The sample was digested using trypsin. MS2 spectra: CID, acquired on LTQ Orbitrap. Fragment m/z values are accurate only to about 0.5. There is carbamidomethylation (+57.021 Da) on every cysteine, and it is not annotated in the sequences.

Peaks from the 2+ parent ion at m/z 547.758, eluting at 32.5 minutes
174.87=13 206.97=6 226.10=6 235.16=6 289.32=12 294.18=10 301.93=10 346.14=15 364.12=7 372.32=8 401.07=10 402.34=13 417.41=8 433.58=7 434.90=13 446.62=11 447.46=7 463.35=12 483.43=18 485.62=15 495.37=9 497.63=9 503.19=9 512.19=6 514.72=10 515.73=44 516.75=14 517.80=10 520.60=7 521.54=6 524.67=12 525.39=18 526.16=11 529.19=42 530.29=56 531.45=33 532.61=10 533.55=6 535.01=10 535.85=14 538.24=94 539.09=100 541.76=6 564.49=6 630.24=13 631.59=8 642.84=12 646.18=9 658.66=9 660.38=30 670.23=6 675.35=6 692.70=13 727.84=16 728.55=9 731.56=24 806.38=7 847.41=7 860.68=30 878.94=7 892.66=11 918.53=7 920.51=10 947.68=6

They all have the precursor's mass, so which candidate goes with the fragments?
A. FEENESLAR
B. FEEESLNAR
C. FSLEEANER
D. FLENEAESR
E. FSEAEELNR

E.

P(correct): 99%
Ions assigned:
289.32 y2
402.34 y3
531.45 y4
660.38 y5
731.56 y6
860.68 y7
947.68 y8
235.16 b2
364.12 b3
564.49 b5
806.38 b7
920.51 b8
346.14 b3-H2O
417.41 b4-H2O
675.35 b6-H2O
539.09 parent-H2O++
532.61 y4 isotope